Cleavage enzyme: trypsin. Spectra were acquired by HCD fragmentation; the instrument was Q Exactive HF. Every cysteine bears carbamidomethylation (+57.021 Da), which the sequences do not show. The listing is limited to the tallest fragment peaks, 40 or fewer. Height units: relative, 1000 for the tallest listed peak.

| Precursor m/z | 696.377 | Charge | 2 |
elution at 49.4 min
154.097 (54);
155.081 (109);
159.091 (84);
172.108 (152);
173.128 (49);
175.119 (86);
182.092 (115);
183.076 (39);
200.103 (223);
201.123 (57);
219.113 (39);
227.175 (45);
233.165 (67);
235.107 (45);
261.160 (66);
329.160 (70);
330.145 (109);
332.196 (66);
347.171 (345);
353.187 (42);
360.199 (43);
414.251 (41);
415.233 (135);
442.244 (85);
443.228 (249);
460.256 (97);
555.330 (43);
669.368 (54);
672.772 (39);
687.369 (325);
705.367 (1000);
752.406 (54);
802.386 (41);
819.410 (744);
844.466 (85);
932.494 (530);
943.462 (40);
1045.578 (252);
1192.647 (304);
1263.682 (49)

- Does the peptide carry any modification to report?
  Nope.

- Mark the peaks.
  {"175.119": "y1", "360.199": "y3", "705.367": "y6", "353.187": "y6^2+", "819.410": "y7", "932.494": "y8", "1045.578": "y9", "1192.647": "y10", "1263.682": "y11", "200.103": "b2", "347.171": "b3", "460.256": "b4", "802.386": "y7-17", "182.092": "b2-18", "183.076": "b2-17", "329.160": "b3-18", "330.145": "b3-17", "442.244": "b4-18", "443.228": "b4-17", "555.330": "b5-18", "669.368": "b6-18", "172.108": "a2", "219.113": "int(AF)", "227.175": "int(LL)", "233.165": "int(FL-28)", "261.160": "int(FL)", "332.196": "int(AFL)"}

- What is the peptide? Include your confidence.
  QAFLLNPTFANR
P(correct): 99%

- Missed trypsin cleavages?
  There are none.

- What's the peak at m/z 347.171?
  The ion b3 gives the peak at m/z 347.171; it corresponds to the first 3 residues (QAF), charge 1+.